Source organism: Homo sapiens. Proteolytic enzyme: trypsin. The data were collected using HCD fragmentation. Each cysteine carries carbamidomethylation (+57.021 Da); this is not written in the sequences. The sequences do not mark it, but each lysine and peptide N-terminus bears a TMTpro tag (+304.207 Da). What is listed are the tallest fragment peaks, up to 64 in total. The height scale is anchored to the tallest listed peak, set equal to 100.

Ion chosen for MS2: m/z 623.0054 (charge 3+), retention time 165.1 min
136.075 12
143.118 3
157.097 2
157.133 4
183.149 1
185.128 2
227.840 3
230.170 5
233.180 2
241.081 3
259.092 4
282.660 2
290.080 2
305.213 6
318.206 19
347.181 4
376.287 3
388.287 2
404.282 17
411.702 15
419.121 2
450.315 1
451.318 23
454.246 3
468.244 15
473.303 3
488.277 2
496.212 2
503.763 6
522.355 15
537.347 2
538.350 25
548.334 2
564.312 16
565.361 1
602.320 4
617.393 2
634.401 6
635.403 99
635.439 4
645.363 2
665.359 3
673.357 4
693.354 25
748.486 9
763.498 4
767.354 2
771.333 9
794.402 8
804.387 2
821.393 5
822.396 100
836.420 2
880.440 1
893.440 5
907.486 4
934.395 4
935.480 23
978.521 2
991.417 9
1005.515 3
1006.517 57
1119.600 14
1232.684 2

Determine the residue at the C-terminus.
K = lysine.

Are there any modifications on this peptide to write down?
Yes, the peptide has phosphorylation on S2.

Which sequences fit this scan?
NS(+79.97)NAYGIGALAK (confidence 0.99)

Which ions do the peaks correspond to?
136.075 (Y immonium) | 305.213 (tag ion) | 451.318 (y(1)) | 488.277 (b(2)-H3PO4) | 522.355 (y(2)) | 602.320 (b(3)-H3PO4) | 635.439 (y(3)) | 673.357 (b(4)-H3PO4) | 763.498 (y(5)) | 771.333 (b(4)) | 836.420 (b(5)-H3PO4) | 893.440 (b(6)-H3PO4) | 934.395 (b(5)) | 991.417 (b(6)) | 1006.517 (b(7)-H3PO4)

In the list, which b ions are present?
b4, b5 and b6.

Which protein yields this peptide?
Protein FAM131B (FAM131B, Q86XD5), residues 46 to 57.

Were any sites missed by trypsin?
No missed sites.

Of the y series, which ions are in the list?
y1, y2, y3 and y5.